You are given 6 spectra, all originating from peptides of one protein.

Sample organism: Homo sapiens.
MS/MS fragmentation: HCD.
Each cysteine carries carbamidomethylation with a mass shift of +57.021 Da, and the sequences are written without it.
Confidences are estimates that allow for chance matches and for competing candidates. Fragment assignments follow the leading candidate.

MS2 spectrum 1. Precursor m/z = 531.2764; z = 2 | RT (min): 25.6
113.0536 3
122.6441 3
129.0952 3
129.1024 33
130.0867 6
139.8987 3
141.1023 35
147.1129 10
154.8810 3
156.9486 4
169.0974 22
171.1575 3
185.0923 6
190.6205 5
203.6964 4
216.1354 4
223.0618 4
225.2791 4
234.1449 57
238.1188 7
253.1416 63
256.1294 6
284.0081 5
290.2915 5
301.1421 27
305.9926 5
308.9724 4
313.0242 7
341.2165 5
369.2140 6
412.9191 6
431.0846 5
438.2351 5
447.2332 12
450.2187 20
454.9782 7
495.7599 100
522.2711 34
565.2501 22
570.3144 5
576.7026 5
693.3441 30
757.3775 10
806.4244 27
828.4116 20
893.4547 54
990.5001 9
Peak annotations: 147.1129 is y1 +K | 234.1449 is y2 +S | 450.2187 is y4 +SE | 565.2501 is y5 +D | 693.3441 is y6 +K | 806.4244 is y7 +L | 893.4547 is y8 +S | 447.2332 is y8++ | 495.7599 is y9++ +P | 169.0974 is b2 +AP | 256.1294 is b3 +S | 369.2140 is b4 +L | 828.4116 is b8 | 129.1024 is y1-H2O | 130.0867 is y1-NH3 | 216.1354 is y2-H2O | 238.1188 is b3-H2O | 141.1023 is a2 | 341.2165 is a4 | 522.2711 is precursor-H2O++ | 185.0923 is int. PS
Sequence: APSLKDSESK
Estimated probability: 0.99

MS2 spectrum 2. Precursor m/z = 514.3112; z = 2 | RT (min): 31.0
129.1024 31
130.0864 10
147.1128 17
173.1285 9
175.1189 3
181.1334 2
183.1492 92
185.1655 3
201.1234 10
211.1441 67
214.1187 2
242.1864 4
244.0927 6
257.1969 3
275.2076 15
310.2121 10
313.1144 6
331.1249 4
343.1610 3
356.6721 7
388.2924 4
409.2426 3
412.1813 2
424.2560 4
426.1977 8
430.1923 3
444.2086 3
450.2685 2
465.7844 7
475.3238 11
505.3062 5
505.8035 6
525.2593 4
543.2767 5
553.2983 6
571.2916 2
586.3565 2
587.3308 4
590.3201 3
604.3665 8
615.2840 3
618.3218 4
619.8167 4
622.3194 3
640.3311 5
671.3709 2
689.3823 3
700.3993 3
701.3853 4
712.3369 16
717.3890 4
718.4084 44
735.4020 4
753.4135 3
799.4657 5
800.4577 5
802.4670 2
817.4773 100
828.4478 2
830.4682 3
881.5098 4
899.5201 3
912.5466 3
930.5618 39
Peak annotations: 147.1128 is y1 +K | 275.2076 is y2 +K | 388.2924 is y3 +L | 475.3238 is y4 +S | 604.3665 is y5 +E | 718.4084 is y6 +N | 817.4773 is y7 +V | 409.2426 is y7++ | 930.5618 is y8 +L | 465.7844 is y8++ | 211.1441 is b2 +PL | 310.2121 is b3 +V | 424.2560 is b4 +N | 553.2983 is b5 +E | 640.3311 is b6 +S | 753.4135 is b7 +L | 881.5098 is b8 +K | 129.1024 is y1-H2O | 130.0864 is y1-NH3 | 257.1969 is y2-H2O | 586.3565 is y5-H2O | 700.3993 is y6-H2O | 701.3853 is y6-NH3 | 799.4657 is y7-H2O | 800.4577 is y7-NH3 | 912.5466 is y8-H2O | 622.3194 is b6-H2O | 735.4020 is b7-H2O | 183.1492 is a2 | 505.3062 is precursor-H2O++ | 173.1285 is int. SL-CO | 201.1234 is int. SL | 214.1187 is int. VN | 242.1864 is int. LK | 244.0927 is int. NE | 313.1144 is int. NES-H2O | 331.1249 is int. NES | 343.1610 is int. VNE | 430.1923 is int. VNES | 444.2086 is int. NESL | 505.8035 is precursor-H2O++ isotope
Sequence: PLVNESLKK
Estimated probability: 0.99

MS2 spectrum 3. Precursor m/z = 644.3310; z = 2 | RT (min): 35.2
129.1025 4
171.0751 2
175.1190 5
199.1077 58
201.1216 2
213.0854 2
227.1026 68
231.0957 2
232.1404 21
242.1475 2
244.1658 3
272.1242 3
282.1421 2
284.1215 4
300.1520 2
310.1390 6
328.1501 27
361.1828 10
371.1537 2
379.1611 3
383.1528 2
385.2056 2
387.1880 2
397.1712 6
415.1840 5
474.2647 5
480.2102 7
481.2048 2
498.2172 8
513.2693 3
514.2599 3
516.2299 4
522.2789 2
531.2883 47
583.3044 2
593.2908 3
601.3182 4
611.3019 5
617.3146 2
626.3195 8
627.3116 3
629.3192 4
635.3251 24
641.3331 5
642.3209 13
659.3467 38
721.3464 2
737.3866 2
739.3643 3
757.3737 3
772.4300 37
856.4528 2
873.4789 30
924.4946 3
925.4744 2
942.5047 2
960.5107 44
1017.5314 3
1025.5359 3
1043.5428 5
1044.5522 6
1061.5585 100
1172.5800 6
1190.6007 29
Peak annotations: 175.1190 is y1 +R | 232.1404 is y2 +G | 361.1828 is y3 +E | 474.2647 is y4 +L | 531.2883 is y5 +G | 659.3467 is y6 +Q | 772.4300 is y7 +L | 873.4789 is y8 +T | 960.5107 is y9 +S | 1061.5585 is y10 +T | 1190.6007 is y11 +E | 227.1026 is b2 +PE | 328.1501 is b3 +T | 415.1840 is b4 +S | 516.2299 is b5 +T | 629.3192 is b6 +L | 757.3737 is b7 +Q | 514.2599 is y5-NH3 | 641.3331 is y6-H2O | 642.3209 is y6-NH3 | 856.4528 is y8-NH3 | 942.5047 is y9-H2O | 1043.5428 is y10-H2O | 522.2789 is y10-H2O++ | 1172.5800 is y11-H2O | 310.1390 is b3-H2O | 397.1712 is b4-H2O | 498.2172 is b5-H2O | 611.3019 is b6-H2O | 739.3643 is b7-H2O | 199.1077 is a2 | 300.1520 is a3 | 387.1880 is a4 | 601.3182 is a6 | 635.3251 is precursor-H2O++ | 213.0854 is int. ET-H2O | 231.0957 is int. ET | 242.1475 is int. LQ | 1044.5522 is y10-H2O isotope
Sequence: PETSTLQGLEGR
Estimated probability: 0.99

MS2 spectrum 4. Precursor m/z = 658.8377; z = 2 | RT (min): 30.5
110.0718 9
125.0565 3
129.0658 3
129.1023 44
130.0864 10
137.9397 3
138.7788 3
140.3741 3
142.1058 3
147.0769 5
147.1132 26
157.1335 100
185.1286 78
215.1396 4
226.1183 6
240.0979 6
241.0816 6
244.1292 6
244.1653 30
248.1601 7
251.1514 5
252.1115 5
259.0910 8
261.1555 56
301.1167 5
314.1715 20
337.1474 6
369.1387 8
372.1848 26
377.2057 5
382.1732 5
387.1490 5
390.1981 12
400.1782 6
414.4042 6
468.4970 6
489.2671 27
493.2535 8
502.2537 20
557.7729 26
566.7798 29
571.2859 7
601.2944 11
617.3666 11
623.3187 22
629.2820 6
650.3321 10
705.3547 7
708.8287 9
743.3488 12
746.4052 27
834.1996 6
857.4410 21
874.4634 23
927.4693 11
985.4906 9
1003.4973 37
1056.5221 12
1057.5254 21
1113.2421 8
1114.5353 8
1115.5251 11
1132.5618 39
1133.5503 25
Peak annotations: 147.1132 is y1 +K | 261.1555 is y2 +N | 390.1981 is y3 +E | 489.2671 is y4 +V | 617.3666 is y5 +K | 746.4052 is y6 +E | 874.4634 is y7 +Q | 1003.4973 is y8 +E | 502.2537 is y8++ | 1132.5618 is y9 +E | 566.7798 is y9++ | 623.3187 is y10++ +L | 185.1286 is b2 +AL | 314.1715 is b3 +E | 927.4693 is b8 | 1056.5221 is b9 +E | 129.1023 is y1-H2O | 130.0864 is y1-NH3 | 244.1292 is y2-NH3 | 372.1848 is y3-H2O | 857.4410 is y7-NH3 | 985.4906 is y8-H2O | 493.2535 is y8-H2O++ | 1114.5353 is y9-H2O | 1115.5251 is y9-NH3 | 557.7729 is y9-H2O++ | 157.1335 is a2 | 650.3321 is precursor-NH3++ | 241.0816 is int. EE-H2O | 259.0910 is int. EE | 369.1387 is int. EEQ-H2O | 387.1490 is int. EEQ
Sequence: ALEEQEKVENK
Estimated probability: 0.99

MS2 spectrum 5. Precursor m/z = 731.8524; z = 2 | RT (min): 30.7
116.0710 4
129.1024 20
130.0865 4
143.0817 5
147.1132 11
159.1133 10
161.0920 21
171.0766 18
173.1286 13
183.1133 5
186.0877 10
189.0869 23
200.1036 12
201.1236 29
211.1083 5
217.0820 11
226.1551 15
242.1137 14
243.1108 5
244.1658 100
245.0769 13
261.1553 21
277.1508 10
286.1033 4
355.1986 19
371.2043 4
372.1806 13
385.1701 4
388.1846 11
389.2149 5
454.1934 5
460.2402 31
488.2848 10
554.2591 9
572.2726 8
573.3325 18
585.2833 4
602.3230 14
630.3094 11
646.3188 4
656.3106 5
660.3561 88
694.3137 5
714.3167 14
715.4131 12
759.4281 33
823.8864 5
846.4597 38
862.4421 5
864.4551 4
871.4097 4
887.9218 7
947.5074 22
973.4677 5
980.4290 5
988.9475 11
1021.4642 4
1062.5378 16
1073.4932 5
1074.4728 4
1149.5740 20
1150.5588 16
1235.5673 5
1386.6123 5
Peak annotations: 147.1132 is y1 +K | 244.1658 is y2 +P | 460.2402 is y4 +SE | 573.3325 is y5 +L | 660.3561 is y6 +S | 759.4281 is y7 +V | 846.4597 is y8 +S | 947.5074 is y9 +T | 1062.5378 is y10 +D | 1149.5740 is y11 +S | 186.0877 is b2 +AN | 129.1024 is y1-H2O | 130.0865 is y1-NH3 | 226.1551 is y2-H2O | 355.1986 is y3-H2O | 630.3094 is y12-H2O++ | 1073.4932 is b11-NH3 | 161.0920 is int. TS-CO | 171.0766 is int. TS-H2O | 173.1286 is int. SL-CO | 183.1133 is int. SL-H2O | 189.0869 is int. TS | 201.1236 is int. SL | 217.0820 is int. DT | 243.1108 is int. NQ
Sequence: ANQSDTSVSLSEPK
Estimated probability: 0.99

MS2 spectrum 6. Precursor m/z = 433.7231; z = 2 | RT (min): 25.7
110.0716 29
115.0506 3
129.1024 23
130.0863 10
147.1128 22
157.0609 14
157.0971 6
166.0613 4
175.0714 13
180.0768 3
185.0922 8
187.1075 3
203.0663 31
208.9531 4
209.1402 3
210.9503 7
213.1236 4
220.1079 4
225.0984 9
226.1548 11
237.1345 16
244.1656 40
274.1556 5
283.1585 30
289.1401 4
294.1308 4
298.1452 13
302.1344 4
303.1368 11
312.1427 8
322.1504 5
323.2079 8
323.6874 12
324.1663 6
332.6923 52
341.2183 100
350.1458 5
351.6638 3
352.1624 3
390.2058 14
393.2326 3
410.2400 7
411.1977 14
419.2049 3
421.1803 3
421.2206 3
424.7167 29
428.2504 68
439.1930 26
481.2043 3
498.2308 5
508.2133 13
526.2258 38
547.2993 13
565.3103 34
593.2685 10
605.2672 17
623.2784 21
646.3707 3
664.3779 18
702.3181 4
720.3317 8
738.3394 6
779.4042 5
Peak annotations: 147.1128 is y1 +K | 244.1656 is y2 +P | 341.2183 is y3 +P | 428.2504 is y4 +S | 565.3103 is y5 +H | 283.1585 is y5++ | 664.3779 is y6 +V | 332.6923 is y6++ | 779.4042 is y7 +D | 390.2058 is y7++ | 203.0663 is b2 +SD | 302.1344 is b3 +V | 439.1930 is b4 +H | 526.2258 is b5 +S | 623.2784 is b6 +P | 312.1427 is b6++ | 720.3317 is b7 +P | 129.1024 is y1-H2O | 130.0863 is y1-NH3 | 226.1548 is y2-H2O | 323.2079 is y3-H2O | 410.2400 is y4-H2O | 547.2993 is y5-H2O | 274.1556 is y5-H2O++ | 646.3707 is y6-H2O | 323.6874 is y6-H2O++ | 421.1803 is b4-H2O | 508.2133 is b5-H2O | 605.2672 is b6-H2O | 303.1368 is b6-H2O++ | 702.3181 is b7-H2O | 351.6638 is b7-H2O++ | 175.0714 is a2 | 411.1977 is a4 | 498.2308 is a5 | 424.7167 is precursor-H2O++ | 157.0971 is int. SP-CO | 185.0922 is int. SP | 209.1402 is int. VH-CO | 225.0984 is int. HS | 237.1345 is int. VH | 322.1504 is int. HSP | 324.1663 is int. VHS | 352.1624 is int. DVH | 419.2049 is int. HSPP | 421.2206 is int. VHSP | 110.0716 is imm(H)
Sequence: SDVHSPPK
Estimated probability: 0.99

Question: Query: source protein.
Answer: Centrosomal protein 43 (CEP43, O95684).

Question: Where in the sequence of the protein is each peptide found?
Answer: ALEEQEKVENK (44-54), PLVNESLKK (56-64), PETSTLQGLEGR (96-107), SDVHSPPK (152-159), ANQSDTSVSLSEPK (199-212), APSLKDSESK (299-308).

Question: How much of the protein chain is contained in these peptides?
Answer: 64 of 399 residues; coverage 16%.